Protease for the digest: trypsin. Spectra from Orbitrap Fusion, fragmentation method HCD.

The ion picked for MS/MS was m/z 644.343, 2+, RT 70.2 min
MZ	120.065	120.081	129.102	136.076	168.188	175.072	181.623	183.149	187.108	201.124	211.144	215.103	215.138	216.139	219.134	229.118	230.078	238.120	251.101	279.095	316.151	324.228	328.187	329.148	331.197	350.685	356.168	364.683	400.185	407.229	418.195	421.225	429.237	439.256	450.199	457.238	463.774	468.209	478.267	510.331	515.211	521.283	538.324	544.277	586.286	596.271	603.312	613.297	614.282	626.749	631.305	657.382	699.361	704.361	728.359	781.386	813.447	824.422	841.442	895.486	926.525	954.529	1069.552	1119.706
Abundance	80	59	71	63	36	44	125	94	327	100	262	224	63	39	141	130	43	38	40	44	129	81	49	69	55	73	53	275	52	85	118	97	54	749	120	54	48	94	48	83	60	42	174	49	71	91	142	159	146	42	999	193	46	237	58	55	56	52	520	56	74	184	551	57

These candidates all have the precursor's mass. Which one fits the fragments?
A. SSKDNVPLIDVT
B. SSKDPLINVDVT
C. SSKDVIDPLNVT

Choice A, SSKDNVPLIDVT. How many b and y ions match? 12 for A, 6 for B and 6 for C.

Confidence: 0.99
Peaks accounted for: 120.065 y1 +T, 219.134 y2 +V, 657.382 y6, 175.072 b2 +SS, 418.195 b4 +KD, 631.305 b6 +NV, 728.359 b7 +P, 364.683 b7 2+, 841.442 b8 +L, 421.225 b8 2+, 954.529 b9 +I, 1069.552 b10 +D, 201.124 y2-H2O, 316.151 y3-H2O, 429.237 y4-H2O, 400.185 b4-H2O, 515.211 b5-NH3, 613.297 b6-H2O, 614.282 b6-NH3, 356.168 b7-NH3 2+, 824.422 b8-NH3, 603.312 a6, 813.447 a8, 183.149 int(PL-CO), 187.108 int(DV-CO), 211.144 int(PL), 215.103 int(DV), 229.118 int(ID), 230.078 int(DN), 324.228 int(PLI), 328.187 int(IDV), 329.148 int(DNV), 439.256 int(PLID), 457.238 int(KDNV), 538.324 int(PLIDV)